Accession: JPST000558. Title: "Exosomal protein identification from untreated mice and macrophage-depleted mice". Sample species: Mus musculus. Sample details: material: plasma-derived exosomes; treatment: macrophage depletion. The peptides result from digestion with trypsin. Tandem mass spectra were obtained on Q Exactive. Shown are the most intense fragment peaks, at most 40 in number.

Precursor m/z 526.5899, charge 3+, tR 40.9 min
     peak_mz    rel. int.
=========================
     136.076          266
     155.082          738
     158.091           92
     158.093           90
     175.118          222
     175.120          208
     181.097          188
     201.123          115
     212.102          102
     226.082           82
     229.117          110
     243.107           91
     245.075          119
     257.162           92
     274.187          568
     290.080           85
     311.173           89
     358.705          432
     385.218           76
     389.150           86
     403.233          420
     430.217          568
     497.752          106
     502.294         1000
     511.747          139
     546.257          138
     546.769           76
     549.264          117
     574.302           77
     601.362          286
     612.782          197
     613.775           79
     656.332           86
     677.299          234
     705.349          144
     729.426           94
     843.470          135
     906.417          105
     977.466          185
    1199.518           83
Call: VC(cam)EVIASYAHLC(cam)R [probable]
PTMs: carbamidomethylation on C2 and carbamidomethylation on C12; Theoretical neutral mass: 1576.7490 Da; Share of listed intensity explained: 12%; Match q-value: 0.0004; Protein match: von Willebrand factor (Vwf, Q8CIZ8); Organism: Mus musculus; Measured neutral mass: 1576.748 Da; Residues the ladder does not order: V1-E3, V4-I5, A6-Y8, A9-C12
Assignments: 136.076 is Y immonium, 158.093 is y1-NH3, 175.118 is y1, 389.150 is b3, 656.332 is y5, 977.466 is y8